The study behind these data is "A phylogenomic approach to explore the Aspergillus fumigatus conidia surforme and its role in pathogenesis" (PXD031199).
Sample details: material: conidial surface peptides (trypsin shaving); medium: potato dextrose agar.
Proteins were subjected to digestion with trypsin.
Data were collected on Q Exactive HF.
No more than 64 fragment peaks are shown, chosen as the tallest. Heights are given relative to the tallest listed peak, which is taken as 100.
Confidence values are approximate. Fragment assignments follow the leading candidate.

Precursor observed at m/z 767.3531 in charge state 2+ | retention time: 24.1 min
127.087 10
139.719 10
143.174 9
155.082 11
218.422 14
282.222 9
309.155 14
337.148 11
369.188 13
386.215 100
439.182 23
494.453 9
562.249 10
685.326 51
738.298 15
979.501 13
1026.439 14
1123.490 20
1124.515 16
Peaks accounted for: internal GP-CO at 127.087, internal GP at 155.082, y3-NH3 at 369.188, y3 at 386.215, internal PPED at 439.182, y10²⁺ at 562.249, y6 at 685.326, y9 at 1026.439, y10 at 1123.490
Call: GQGPAPPEDPSDPNR [fairly confident, 85%] or another sequence or form [doubtful, 15%]
Mods: none | Chemical formula: C63H96N20O25 | Specificity: one end was not made by the enzyme